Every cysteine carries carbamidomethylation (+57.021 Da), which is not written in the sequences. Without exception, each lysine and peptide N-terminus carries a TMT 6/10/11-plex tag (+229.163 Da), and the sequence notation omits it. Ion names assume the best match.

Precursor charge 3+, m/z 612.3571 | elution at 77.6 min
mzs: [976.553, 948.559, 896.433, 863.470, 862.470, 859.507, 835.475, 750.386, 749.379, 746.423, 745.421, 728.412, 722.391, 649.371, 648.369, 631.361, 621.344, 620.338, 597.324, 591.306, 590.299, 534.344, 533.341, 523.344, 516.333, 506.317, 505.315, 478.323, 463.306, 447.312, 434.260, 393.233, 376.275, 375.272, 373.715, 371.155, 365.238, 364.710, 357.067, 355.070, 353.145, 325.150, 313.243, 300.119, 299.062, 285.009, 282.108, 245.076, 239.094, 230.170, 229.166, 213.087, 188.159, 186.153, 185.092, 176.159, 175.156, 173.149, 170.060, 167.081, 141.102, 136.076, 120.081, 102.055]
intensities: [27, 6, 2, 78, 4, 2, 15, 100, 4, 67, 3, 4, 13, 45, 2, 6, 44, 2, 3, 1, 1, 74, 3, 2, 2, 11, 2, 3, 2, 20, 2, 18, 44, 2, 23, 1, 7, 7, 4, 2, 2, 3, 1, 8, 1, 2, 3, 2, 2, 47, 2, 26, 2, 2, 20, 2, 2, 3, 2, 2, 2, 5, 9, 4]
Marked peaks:
376.28: y1+ +K
447.31: y2+ +A
534.34: y3+ +S
649.37: y4+ +D
746.42: y5+ +P
373.72: y5++
859.51: y6+ +I
393.23: b1+ +Y
506.32: b2+ +I
621.34: b3+ +D
750.39: b4+ +E
863.47: b5+ +L
976.55: b6+ +L
516.33: y3-H2O+
631.36: y4-H2O+
728.41: y5-H2O+
364.71: y5-H2O++
365.24: a1+
478.32: a2+
722.39: a4+
835.48: a5+
948.56: a6+
185.09: int PD-CO
213.09: int PD
245.08: int DE
282.11: int PDS-H2O
300.12: int PDS
371.16: int PDSA
102.06: immonium E
136.08: immonium Y
230.17: intact tag
Match: YIDELLIPDSAK
Probability: 99%
Other candidates: none
PTMs: only the fixed ones
Error: +0.1 ppm
Explained intensity: 90%
Cleavages seen: 11 of 11
Organism: Homo sapiens
Neutral mass: 1834.049 Da
Residues whose order the peaks leave open: none

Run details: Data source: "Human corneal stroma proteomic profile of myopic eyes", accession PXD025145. The sample material stems from Homo sapiens. Recorded for this sample: run type: fraction series; material: corneal stroma tissue (surgical lenticule); clinical group: myopia; tmt channels: low myopia (3 pools) and high myopia (3 pools); fraction: fraction 5. The protease here was trypsin. The measurements used Q Exactive as the mass spectrometer and HCD for fragmentation.